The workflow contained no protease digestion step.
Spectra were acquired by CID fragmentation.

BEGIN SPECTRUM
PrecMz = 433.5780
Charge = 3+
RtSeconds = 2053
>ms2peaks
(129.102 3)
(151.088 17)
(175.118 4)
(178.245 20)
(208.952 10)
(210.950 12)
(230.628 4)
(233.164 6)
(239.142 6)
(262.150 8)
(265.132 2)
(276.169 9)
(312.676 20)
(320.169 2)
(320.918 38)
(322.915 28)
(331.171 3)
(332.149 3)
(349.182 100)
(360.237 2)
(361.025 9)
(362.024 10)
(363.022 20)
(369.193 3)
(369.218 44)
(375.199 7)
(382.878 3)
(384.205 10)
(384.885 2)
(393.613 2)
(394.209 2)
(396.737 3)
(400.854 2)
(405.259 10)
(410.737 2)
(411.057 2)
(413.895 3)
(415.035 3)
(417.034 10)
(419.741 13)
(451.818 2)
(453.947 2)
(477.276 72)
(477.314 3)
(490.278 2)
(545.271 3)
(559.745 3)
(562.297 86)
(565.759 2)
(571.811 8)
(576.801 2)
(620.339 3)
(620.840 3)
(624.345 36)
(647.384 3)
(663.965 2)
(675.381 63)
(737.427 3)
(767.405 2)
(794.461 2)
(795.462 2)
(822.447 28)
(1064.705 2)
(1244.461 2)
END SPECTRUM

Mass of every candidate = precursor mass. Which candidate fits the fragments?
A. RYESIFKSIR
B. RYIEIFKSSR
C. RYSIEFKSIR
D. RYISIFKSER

The answer is B, RYIEIFKSSR. b and y ions with a match: 4 for A, 15 for B, 4 for C and 4 for D.

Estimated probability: 0.99
Fragment annotation: y1 = 175.118, y4-NH3(2+) = 230.628, y4(2+) = 239.142, y2 = 262.150, FK internal = 276.169, y5(2+) = 312.676, b2 = 320.169, y3-H2O = 331.171, y3 = 349.182, y6(2+) = 369.218, a3 = 405.259, y4 = 477.276, y8(2+) = 490.278, b4-NH3 = 545.271, b4 = 562.297, y9(2+) = 571.811, y5 = 624.345, a5 = 647.384, b5 = 675.381, y6 = 737.427, b6 = 822.447